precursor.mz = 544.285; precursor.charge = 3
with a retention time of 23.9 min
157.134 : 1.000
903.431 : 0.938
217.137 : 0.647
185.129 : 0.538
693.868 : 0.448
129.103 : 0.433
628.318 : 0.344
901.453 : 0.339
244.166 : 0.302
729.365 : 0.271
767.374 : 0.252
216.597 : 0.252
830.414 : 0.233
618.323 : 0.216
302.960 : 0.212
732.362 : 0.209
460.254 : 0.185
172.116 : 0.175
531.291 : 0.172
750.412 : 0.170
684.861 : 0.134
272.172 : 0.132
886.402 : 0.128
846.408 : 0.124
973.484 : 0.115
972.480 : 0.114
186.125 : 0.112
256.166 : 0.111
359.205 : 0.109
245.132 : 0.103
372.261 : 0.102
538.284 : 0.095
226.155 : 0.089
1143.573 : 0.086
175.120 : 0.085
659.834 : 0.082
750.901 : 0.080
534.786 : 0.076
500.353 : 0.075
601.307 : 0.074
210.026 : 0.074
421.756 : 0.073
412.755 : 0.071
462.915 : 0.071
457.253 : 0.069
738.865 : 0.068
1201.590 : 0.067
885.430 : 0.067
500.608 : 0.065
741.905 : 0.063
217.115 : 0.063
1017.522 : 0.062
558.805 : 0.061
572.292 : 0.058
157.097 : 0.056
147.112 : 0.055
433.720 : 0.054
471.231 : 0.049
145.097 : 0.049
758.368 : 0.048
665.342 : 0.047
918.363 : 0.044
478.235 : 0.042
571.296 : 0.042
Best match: MLGKDEDENVKKPK (confidence 0.99)
Elemental formula: C69H119N19O24S
Monoisotopic mass: 1629.8396 Da
Intensity explained: 30%
Bond coverage: 9 of 13
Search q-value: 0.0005
From protein: Nucleolar protein 14 (NOP14, P78316)
Location: 297-310
Protein's organism: Homo sapiens
Observed mass: 1629.833 Da
Residues the ladder does not order: D5-D7, E8-V10
Peaks accounted for: 129.103 y1-H2O | 147.112 y1 | 217.137 a2 | 226.155 y2-H2O | 244.166 y2 | 245.132 b2 | 372.261 y3 | 412.755 y7-H2O^2 | 421.756 y7^2 | 462.915 y12^3 | 500.353 y4 | 500.608 y13^3 | 534.786 y9-H2O^2 | 538.284 p-H2O^3 | 601.307 y10^2 | 665.342 y11^2 | 684.861 y12-H2O^2 | 693.868 y12^2 | 741.905 y13-NH3^2 | 750.412 y13^2 | 1201.590 y10
Looks chimeric with: IAATTGNGQPR (2+), giving 175.120 y1 | 185.129 b2 | 256.166 b3 | 272.172 y2 | 457.253 y4 | 571.296 y5 | 628.318 y6 | 729.365 y7 | 830.414 y8 | 901.453 y9 | 972.480 y10

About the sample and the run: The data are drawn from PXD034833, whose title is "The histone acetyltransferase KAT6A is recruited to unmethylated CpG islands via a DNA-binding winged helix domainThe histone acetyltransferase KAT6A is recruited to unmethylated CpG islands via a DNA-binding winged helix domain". Organism of origin: Homo sapiens. Experimental condition: strain: HEK293; material: cells; extract: FLAG immunoprecipitation. The digest was prepared with trypsin. MS/MS on Q Exactive HF, fragmentation by HCD.